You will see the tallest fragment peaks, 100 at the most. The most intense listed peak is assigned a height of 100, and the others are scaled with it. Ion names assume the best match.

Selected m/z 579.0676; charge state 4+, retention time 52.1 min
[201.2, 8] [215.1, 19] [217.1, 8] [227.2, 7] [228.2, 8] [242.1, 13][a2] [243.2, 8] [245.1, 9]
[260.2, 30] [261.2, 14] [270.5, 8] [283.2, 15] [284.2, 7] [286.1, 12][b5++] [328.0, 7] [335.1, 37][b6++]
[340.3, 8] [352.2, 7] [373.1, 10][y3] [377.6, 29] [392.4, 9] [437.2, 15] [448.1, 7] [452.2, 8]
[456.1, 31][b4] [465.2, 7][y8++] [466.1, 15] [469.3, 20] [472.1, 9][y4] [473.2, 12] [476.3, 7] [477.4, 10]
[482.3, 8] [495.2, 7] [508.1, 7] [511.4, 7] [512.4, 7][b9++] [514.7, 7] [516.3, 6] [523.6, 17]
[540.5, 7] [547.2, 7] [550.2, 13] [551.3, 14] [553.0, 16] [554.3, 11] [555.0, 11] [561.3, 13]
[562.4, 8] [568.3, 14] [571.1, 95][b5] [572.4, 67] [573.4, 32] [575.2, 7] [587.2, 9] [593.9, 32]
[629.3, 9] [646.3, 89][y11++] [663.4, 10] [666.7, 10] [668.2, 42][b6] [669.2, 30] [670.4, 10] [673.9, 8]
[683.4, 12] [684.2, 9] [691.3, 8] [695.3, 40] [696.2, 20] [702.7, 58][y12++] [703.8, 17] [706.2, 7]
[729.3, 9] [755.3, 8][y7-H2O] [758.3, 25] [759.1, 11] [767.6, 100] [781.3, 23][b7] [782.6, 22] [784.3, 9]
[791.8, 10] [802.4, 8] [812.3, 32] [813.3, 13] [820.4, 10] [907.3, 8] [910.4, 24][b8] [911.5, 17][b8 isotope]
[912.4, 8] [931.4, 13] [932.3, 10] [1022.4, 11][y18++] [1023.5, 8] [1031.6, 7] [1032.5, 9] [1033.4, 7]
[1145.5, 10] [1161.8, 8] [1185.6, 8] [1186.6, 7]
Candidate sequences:
1) IREGDPLEIFVDRDGEVILK - 99%
PTMs: none; Molecular formula: C103H169N27O33; Calculated monoisotopic mass: 2312.2376 Da; Error: +1.6 ppm; Explained intensity: 30%; Bond coverage: 10 of 19; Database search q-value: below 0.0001; From protein: Stage V sporulation protein T (spoVT, P37554); Species: Bacillus subtilis; Measured neutral mass: 2312.241 Da

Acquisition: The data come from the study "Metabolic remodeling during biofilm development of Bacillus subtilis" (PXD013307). The sample was sourced from Bacillus subtilis subsp. subtilis NCIB 3610 = ATCC 6051 = DSM 10. Experimental condition: strain: NCIB 3610; material: pellicle biofilm cells; time: 32 h. Cleavage enzyme: trypsin. Fragmentation method: HCD. MS2 resolution: low (0.5 m/z tolerance).